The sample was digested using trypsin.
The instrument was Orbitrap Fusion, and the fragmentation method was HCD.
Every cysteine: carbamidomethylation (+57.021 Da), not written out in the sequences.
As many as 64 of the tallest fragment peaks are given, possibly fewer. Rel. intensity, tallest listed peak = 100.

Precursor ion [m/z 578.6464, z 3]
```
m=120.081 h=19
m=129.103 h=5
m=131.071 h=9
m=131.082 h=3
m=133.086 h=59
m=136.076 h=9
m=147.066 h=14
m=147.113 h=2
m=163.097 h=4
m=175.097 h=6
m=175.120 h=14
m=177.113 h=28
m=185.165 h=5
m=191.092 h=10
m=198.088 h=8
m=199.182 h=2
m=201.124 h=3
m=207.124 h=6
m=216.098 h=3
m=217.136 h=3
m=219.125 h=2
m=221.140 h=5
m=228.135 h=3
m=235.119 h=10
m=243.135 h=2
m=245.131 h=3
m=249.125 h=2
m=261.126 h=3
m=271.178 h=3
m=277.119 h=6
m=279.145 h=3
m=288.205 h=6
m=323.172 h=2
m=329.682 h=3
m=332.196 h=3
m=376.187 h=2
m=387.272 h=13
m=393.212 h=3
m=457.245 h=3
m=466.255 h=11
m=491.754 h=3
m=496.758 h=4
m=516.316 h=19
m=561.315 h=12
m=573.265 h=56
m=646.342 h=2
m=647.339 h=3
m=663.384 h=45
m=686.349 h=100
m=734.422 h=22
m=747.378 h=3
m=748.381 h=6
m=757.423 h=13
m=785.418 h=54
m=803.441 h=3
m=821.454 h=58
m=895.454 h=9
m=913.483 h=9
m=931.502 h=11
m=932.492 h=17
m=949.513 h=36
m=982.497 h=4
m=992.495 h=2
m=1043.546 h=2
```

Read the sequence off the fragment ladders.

Precursor neutral mass is 1732.917 Da (m/z 578.6464, charge state 3+).

y-ion ladder, read starting at the C-terminus, from H2O plus a proton (19.018):
y1 175.120: +156.102 = R
y2 288.205: +113.085 = L/I
y3 387.272: +99.067 = V
y4 516.316: +129.044 = E
y5 663.384: +147.068 = F
y6 734.422: +71.038 = A
y7 821.454: +87.032 = S
y8 949.513: +128.059 = Q
Last y ion to whole peptide (MH+): 784.41 = a gap, not read here

b ions: N-terminus first, starting mass one proton (1.007):
b(n) 573.265: +572.258 = a gap, not read here
b(n) 686.349: +113.084 = L/I
b(n) 785.418: +99.069 = V
b(n) 913.483: +128.065 = Q

These steps get as far as <572.258>LVQSAFEVLR, leaving the gaps open. I and L are not distinguished.

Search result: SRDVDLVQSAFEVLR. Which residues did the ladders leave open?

Gap 572.258 -> SRDVD (572.255)
Whole peptide: calculated 1732.911 Da, measured 1732.917.

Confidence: 0.99
Peak annotations: y1 +R (175.120); y2 +L (288.205); y3 +V (387.272); y4 +E (516.316); y5 +F (663.384); y5(2+) (332.196); y6 +A (734.422); y7 +S (821.454); y8 +Q (949.513); b5 (573.265); b6 +L (686.349); b7 +V (785.418); b7(2+) (393.212); b8 +Q (913.483); b8(2+) (457.245); y2-NH3 (271.178); y7-H2O (803.441); y8-H2O (931.502); y8-NH3 (932.492); y8-H2O(2+) (466.255); b9-H2O (982.497); b9-H2O(2+) (491.754); a7 (757.423); internal QS-H2O (198.088); internal QS (216.098); internal VQ (228.135); internal FE-CO (249.125); internal FE (277.119); internal FEV (376.187); imm. F (120.081)